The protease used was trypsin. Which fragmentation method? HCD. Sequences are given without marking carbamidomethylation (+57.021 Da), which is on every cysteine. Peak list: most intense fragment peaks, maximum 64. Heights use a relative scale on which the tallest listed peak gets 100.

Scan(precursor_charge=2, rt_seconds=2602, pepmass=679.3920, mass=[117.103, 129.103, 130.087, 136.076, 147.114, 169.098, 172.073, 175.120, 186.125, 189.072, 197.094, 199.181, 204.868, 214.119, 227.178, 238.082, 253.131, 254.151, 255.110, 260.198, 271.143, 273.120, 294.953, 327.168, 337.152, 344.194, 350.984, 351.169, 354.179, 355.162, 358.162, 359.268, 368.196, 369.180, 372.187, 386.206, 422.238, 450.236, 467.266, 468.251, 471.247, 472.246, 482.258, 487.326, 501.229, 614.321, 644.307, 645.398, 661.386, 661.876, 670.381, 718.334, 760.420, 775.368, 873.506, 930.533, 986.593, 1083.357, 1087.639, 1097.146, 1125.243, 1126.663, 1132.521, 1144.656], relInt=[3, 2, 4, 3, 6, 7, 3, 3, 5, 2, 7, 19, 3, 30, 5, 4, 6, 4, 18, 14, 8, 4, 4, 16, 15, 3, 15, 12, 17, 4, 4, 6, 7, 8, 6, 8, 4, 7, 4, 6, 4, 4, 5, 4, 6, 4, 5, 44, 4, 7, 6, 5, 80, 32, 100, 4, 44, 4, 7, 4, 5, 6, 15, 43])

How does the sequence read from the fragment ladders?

The 2+ precursor at m/z 679.3920 corresponds to a neutral mass of 1356.769 Da.

y ions: C-terminus first, starting mass water plus a proton (19.018):
y1 147.114: +128.096 = K
y2 260.198: +113.084 = L/I
y3 359.268: +99.070 = V
y4 487.326: +128.058 = Q
y6 645.398: +158.072 = a mass that would fit A + S, or G + T
y7 760.420: +115.022 = D
y8 873.506: +113.086 = L/I
y9 986.593: +113.087 = L/I
y10 1087.639: +101.046 = T
y11 1144.656: +57.017 = G
How far from the last y ion to MH+? 213.12 = a mass that would fit G + R, or N + V

b series, N-terminal end first, starting from the mass of a proton (1.007):
b2 214.119: +213.112 = a mass that would fit G + R, or N + V
b3 271.143: +57.024 = G
b4 372.187: +101.044 = T

These singly charged ions give only part of the sequence: [gap 213.112]GTLLD[gap 158.072]QVLK. Each L may be isoleucine.

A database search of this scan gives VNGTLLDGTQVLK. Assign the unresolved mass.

- VN: calculated 213.111, observed 213.112
- GT: calculated 158.069, observed 158.072
Its calculated mass is 1356.761 Da, and the precursor gives 1356.769.

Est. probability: 0.99
Annotation:
129.103	y1-H2O
130.087	y1-NH3
147.114	y1
172.073	internal NG
186.125	a2
197.094	b2-NH3
199.181	internal LL-CO
214.119	b2
227.178	internal LL
253.131	b3-H2O
255.110	internal NGT-H2O
260.198	y2
271.143	b3
273.120	internal NGT
344.194	a4
354.179	b4-H2O
355.162	b4-NH3
359.268	y3
372.187	b4
386.206	internal NGTL
467.266	b5-H2O
468.251	b5-NH3
487.326	y4
645.398	y6
670.381	precursor-H2O²⁺
760.420	y7
873.506	y8
986.593	y9
1087.639	y10
1126.663	y11-H2O
1144.656	y11